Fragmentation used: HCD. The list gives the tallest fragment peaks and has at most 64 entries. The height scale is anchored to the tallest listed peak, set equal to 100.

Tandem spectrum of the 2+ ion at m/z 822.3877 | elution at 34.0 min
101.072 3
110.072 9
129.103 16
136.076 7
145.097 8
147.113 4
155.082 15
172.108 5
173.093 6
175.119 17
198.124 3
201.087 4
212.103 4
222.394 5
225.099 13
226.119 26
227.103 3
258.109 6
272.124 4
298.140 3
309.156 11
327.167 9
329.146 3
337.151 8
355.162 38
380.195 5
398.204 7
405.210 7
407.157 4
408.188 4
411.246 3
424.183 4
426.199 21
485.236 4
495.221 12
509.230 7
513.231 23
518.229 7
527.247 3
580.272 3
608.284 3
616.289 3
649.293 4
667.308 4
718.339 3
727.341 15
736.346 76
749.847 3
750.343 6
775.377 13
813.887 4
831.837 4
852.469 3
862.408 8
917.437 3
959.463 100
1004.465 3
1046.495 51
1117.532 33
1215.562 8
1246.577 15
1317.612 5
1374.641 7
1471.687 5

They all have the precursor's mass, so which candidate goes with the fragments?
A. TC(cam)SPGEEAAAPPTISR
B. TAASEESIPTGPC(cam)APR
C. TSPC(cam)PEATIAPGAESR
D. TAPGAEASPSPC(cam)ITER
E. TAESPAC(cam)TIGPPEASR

TAPGAEASPSPC(cam)ITER, listed as D.

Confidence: 99%
Ion assignments: 145.097 a2, 155.082 b2-H2O, 173.093 b2, 175.119 y1, 201.087 int(AE), 226.119 int(APG), 258.109 int(GAE), 272.124 int(AEA), 309.156 b4-H2O, 327.167 b4, 329.146 int(GAEA), 355.162 int(PGAE), 380.195 b5-H2O, 398.204 b5, 405.210 y3, 426.199 int(PGAEA), 513.231 int(PGAEAS), 527.247 b6, 580.272 b7-H2O, 667.308 b8-H2O, 727.341 y14-H2O^2, 736.346 y14^2, 775.377 y6, 862.408 y7, 959.463 y8, 1046.495 y9, 1117.532 y10, 1246.577 y11, 1317.612 y12, 1374.641 y13, 1471.687 y14